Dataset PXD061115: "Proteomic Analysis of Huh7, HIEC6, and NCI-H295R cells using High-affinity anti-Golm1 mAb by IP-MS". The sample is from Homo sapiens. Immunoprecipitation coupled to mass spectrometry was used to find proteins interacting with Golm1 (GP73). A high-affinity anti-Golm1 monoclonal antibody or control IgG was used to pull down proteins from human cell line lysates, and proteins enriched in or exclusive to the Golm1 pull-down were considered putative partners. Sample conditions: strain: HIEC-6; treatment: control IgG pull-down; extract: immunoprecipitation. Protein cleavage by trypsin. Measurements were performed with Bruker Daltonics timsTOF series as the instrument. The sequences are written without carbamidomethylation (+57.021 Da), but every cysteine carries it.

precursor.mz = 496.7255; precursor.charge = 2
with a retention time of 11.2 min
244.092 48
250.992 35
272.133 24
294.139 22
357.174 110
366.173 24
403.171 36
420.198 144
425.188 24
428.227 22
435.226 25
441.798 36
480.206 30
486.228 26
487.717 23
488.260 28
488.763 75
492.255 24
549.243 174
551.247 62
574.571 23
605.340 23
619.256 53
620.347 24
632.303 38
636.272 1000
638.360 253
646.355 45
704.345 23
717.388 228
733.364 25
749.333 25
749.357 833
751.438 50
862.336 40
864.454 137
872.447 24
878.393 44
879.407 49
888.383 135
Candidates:
  NEISEMNR	confident
Modifications: none; Elemental formula: C38H65N13O16S; Mass error: -2.9 ppm; Intensity explained: 62%; Bonds covered: 5 of 7; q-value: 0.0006; Protein match: Keratin, type II cytoskeletal 7 (KRT7, P08729); Residues: 306-313; Neutral mass: 991.436 Da
What each peak is: y5 = 636.272 | y6 = 749.357 | y4 = 549.243 | y3 = 420.198 | b3 = 357.174 | y5-NH3 = 619.256 | b2 = 244.092 | y7 = 878.393 | y3-NH3 = 403.171 | y2-NH3 = 272.133 | y6-H2O 2+ = 366.173 | prec-H2O 2+ = 487.717